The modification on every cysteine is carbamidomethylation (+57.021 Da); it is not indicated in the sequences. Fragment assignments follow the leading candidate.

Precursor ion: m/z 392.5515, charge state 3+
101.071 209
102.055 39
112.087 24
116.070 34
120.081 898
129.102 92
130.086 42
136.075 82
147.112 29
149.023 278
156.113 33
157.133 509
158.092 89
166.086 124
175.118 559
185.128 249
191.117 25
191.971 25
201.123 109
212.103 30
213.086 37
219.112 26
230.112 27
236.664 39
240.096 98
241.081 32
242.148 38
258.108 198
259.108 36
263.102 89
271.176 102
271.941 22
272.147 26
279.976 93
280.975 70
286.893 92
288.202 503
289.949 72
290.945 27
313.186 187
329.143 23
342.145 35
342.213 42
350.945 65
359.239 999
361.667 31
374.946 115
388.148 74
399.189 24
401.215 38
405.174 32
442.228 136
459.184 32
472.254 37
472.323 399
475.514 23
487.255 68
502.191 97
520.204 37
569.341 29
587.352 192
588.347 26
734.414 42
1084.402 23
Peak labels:
* 101.071 = immonium Q
* 102.055 = immonium E
* 112.087 = immonium R-NH3
* 120.081 = immonium F
* 157.133 = a2
* 158.092 = y1-NH3
* 175.118 = y1
* 185.128 = b2
* 230.112 = QE-CO internal
* 236.664 = y4++
* 240.096 = QE-H2O internal
* 242.148 = LQ internal
* 258.108 = QE internal
* 263.102 = FD internal
* 271.176 = y2-NH3
* 288.202 = y2
* 313.186 = b3
* 342.213 = y3-NH3
* 359.239 = y3
* 405.174 = QEF internal
* 442.228 = b4
* 472.323 = y4
* 487.255 = y8-H2O++
* 520.204 = QEFD internal
* 569.341 = y5-H2O
* 587.352 = y5
* 734.414 = y6
Assignment: ALQEFDLALR
Conf.: 0.99
PTMs: none
Theoretical neutral mass: 1174.6346 Da
Mass error: -1.7 ppm
Explained intensity: 74%
Bond coverage: 8 of 9
Neutral mass: 1174.633 Da

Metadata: Sample from Homo sapiens. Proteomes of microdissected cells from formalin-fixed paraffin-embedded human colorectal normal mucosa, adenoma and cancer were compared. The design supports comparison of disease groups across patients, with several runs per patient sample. Sample details: material: colorectal tissue, microdissected cells (FFPE); clinical group: cancer. The digestion used trypsin. Frag. method: HCD.